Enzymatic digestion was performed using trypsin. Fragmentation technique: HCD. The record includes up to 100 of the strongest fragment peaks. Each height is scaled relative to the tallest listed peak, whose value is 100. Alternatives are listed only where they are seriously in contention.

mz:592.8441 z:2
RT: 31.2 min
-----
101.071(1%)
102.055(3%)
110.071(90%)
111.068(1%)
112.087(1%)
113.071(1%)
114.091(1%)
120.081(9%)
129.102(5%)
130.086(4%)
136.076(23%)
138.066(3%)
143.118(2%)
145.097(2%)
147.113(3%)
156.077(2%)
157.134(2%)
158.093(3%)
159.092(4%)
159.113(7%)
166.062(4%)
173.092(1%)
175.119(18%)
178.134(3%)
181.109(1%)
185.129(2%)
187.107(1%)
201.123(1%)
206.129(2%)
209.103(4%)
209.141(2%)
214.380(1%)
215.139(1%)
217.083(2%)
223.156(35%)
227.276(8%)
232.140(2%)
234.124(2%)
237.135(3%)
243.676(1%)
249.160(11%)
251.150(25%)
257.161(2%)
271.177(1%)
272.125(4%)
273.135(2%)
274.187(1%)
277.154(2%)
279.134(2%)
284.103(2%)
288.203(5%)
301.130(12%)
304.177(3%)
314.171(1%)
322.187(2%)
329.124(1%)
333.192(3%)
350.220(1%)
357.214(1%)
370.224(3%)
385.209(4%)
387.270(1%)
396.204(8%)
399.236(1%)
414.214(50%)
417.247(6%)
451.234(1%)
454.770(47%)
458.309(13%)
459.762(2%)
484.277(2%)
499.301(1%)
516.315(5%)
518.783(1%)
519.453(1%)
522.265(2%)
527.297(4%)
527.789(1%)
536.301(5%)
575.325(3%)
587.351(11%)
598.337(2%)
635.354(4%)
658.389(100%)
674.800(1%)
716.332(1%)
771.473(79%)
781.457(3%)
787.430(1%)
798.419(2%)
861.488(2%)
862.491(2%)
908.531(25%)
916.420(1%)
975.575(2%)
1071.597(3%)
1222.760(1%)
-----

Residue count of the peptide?
10 residues in total.

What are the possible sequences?
LYHIAEALVR - 0.99

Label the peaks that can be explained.
immonium E (102.06), immonium H (110.07), immonium R-NH3 (112.09), immonium Y (136.08), internal-IA-CO (157.13), y1-NH3 (158.09), y1 (175.12), internal-IA (185.13), internal-HI-CO (223.16), a2 (249.16), internal-HI (251.15), y2-NH3 (257.16), internal-AEA (272.13), internal-YH-CO (273.14), y2 (274.19), b2 (277.15), internal-YH (301.13), internal-IAE (314.17), internal-HIA (322.19), internal-IAEA (385.21), y3 (387.27), b3-H2O (396.20), b3 (414.21), y8++ (454.77), y4 (458.31), a4 (499.30), b4 (527.30), y9-NH3++ (527.79), y9++ (536.30), y5 (587.35), b5 (598.34), y6 (658.39), y7 (771.47), b7 (798.42), y8 (908.53), y9 (1071.60)

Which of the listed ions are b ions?
b2, b3, b4, b5 and b7.

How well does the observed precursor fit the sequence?
m/z (calc) = 592.8429; error = +1.9 ppm.

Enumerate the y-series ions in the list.
y1, y2, y3, y4, y5, y6, y7, y8 and y9.

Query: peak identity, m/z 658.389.
m/z 658.389: y6, the last 6 residues (AEALVR), charge 1+.